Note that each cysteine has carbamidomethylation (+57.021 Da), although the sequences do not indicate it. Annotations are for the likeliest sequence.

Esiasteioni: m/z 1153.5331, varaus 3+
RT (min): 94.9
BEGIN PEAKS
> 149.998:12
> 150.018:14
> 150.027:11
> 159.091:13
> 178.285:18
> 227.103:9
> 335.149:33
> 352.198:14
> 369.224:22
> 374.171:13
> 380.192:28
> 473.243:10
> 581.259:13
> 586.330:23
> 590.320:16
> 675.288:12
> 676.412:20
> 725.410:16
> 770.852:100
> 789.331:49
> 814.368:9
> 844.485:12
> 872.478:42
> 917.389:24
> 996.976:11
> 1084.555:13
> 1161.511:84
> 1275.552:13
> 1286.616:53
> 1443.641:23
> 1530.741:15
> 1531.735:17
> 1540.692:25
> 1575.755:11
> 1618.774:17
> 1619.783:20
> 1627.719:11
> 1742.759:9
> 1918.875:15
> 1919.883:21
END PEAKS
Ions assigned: y2 (335.15), y5 (675.29), y7 (789.33), y8 (917.39), y10 (1161.51), y10++ (581.26), y11 (1275.55), y13 (1443.64), y14 (1540.69), y14++ (770.85), y15 (1627.72), y15++ (814.37), y16 (1742.76), b6 (725.41), b7 (872.48), b9 (1084.56), b11 (1286.62), b13 (1530.74), b16 (1918.88), a7 (844.49), int. PPAN (380.19), int. LFPD (473.24), Imm-W (159.09), b13 13C (1531.74), b16 13C (1919.88)
Plausible peptides:
1. RAPWTLFPDSDPFWDSPPANPFQGGPQDCR 0.90
PTMs: only the fixed ones | Molecular formula: C157H216N42O46S | Bond coverage: 15 of 29 | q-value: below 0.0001 | Protein's organism: Homo sapiens | Residues whose order the peaks leave open: R1-L6, P8-D9, S10-D11, P12-F13, P18-A19, P21-F22, P26-D28, C29-R30

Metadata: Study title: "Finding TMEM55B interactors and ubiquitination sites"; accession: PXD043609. Taxonomy: Homo sapiens. Sample conditions: strain: U2OS; material: cells; genotype: overexpression of TMEM55B-GFP; extract: GFP immunoprecipitation, gel bands. Protease for the digest: trypsin. The spectra come from Orbitrap Fusion Lumos, and fragmentation was by HCD.